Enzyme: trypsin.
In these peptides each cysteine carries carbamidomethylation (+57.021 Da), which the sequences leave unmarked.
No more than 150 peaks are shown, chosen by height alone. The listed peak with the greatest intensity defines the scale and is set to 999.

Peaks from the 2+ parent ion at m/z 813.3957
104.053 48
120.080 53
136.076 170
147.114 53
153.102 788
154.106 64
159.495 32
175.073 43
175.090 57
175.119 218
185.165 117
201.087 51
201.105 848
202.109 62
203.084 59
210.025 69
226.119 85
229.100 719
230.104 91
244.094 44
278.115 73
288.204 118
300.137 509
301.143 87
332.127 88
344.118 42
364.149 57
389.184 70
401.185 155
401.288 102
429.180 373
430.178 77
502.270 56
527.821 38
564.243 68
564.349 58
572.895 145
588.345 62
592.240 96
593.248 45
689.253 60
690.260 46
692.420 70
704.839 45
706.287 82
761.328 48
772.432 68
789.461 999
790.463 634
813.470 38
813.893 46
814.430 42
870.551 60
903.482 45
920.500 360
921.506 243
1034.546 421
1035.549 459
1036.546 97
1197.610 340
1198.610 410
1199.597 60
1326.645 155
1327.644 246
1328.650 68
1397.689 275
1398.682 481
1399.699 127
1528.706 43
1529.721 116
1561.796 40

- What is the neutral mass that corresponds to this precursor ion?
  Mass (neutral) 1624.777 Da, computed as (m/z − 1.00728) × 2.

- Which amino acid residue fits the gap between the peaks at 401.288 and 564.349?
  A gap of 163.061 fits tyrosine (Y), residue mass 163.063.

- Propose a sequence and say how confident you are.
  PMAEYNMPQYILR [secure]

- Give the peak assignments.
  imm. M 104.053
imm. Y 136.076
int MA-CO 175.090
y1 175.119
int AE 201.087
a2 201.105
a2 M+1 202.109
int MA 203.084
int PQ 226.119
b2 229.100
b2 M+1 230.104
int YN 278.115
y2 288.204
b3 300.137
b3 M+1 301.143
int MAE 332.127
int AEY 364.149
int PQY 389.184
a4 401.185
y3 401.288
b4 429.180
int PQYI 502.270
y4 564.349
b5 592.240
b5 M+1 593.248
b6-NH3 689.253
b6-NH3 M+1 690.260
b6 706.287
y6-NH3 772.432
y6 789.461
y6 M+1 790.463
y7-NH3 903.482
y7 920.500
y7 M+1 921.506
y8 1034.546
y8 M+1 1035.549
y8 M+2 1036.546
y9 1197.610
y9 M+1 1198.610
y10 1326.645
y10 M+1 1327.644
y10 M+2 1328.650
y11 1397.689

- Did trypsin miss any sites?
  No missed sites.

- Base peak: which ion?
  That peak, m/z 789.461, is y6: the last 6 residues (PQYILR), charge 1+.

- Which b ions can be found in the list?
  b2, b3, b4, b5 and b6.